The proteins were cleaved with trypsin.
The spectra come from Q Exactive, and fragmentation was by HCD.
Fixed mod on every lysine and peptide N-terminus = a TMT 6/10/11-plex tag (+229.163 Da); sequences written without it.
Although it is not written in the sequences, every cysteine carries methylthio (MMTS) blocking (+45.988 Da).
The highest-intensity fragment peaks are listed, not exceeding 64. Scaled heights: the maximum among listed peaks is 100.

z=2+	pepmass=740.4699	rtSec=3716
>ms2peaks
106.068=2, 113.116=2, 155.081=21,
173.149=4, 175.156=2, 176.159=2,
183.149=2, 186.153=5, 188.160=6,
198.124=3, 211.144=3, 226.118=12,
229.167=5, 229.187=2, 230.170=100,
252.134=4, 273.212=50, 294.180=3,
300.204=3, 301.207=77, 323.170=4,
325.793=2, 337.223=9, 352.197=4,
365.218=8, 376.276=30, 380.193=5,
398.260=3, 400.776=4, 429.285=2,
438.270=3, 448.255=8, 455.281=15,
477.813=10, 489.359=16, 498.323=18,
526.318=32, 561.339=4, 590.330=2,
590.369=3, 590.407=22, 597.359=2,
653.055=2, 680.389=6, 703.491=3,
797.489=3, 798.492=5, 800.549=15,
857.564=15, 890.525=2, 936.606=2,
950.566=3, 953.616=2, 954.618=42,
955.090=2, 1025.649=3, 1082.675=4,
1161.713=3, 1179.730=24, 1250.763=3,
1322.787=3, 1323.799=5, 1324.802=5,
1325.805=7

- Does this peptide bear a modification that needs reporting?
  No, none.

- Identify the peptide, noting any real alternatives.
  APGAPGPLTLK
P(correct): 99%

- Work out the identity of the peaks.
  155.081 internal PG; 183.149 internal PL-28; 211.144 internal PL; 226.118 internal PGA; 230.170 intact tag; 252.134 internal PGP; 273.212 a1; 301.207 b1; 323.170 internal PGAP; 365.218 internal PGPL; 376.276 y1; 380.193 internal PGAPG; 398.260 b2; 400.776 y5(2+); 429.285 y6(2+); 455.281 b3; 477.813 y7(2+); 489.359 y2; 498.323 a4; 526.318 b4; 590.369 y10(2+); 590.407 y3; 680.389 b6; 703.491 y4; 800.549 y5; 857.564 y6; 890.525 b8; 936.606 y7-18; 954.618 y7; 1025.649 y8; 1082.675 y9; 1161.713 y10-18; 1179.730 y10

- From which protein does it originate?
  Zyxin (ZYX, G1TNJ2), residues 344 to 354.